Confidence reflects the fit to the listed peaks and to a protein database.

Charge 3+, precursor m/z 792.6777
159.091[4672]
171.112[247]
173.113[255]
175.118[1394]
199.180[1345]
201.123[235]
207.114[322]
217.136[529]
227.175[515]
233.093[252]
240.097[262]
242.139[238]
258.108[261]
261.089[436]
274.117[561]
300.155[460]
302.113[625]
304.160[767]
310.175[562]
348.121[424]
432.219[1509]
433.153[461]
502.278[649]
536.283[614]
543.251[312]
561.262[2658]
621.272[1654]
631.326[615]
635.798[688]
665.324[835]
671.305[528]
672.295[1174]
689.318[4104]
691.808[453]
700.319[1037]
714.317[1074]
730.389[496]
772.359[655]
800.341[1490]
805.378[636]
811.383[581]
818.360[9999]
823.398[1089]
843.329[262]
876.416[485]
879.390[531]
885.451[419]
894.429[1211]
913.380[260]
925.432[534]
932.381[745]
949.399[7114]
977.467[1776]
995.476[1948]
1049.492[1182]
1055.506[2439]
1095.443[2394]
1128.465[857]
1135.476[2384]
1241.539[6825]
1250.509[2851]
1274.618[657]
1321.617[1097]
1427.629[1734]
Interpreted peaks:
175.118 y1
304.160 y2
432.219 y3
561.262 y4
689.318 y5
818.360 y6
949.399 y7
1135.476 y8
1250.509 y9
171.112 b2
300.155 b3
536.283 b5
665.324 b6
823.398 b8
894.429 b9
995.476 b10
1241.539 b12
621.272 b12++
1427.629 b13
714.317 b13++
543.251 y4-H2O
671.305 y5-H2O
672.295 y5-NH3
800.341 y6-H2O
932.381 y7-NH3
805.378 b8-H2O
876.416 b9-H2O
977.467 b10-H2O
233.093 internal TM
240.097 internal EQ-H2O
258.108 internal EQ
261.089 internal ME
274.117 internal DW-CO
302.113 internal DW
348.121 internal TMD
433.153 internal MDW
159.091 imm. W
Rank 1: IGEVHEGTATMDWMEQEQER, 0.99
Calculated mass: 2375.0158 Da
Precursor error: -1.9 ppm
Share of listed intensity explained: 77%
Bond coverage: 16 of 19
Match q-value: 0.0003

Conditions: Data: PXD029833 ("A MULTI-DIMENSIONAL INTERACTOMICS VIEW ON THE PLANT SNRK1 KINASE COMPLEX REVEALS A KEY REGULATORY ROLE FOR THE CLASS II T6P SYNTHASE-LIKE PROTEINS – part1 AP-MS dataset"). The material is from Arabidopsis thaliana. Digestion was done with trypsin.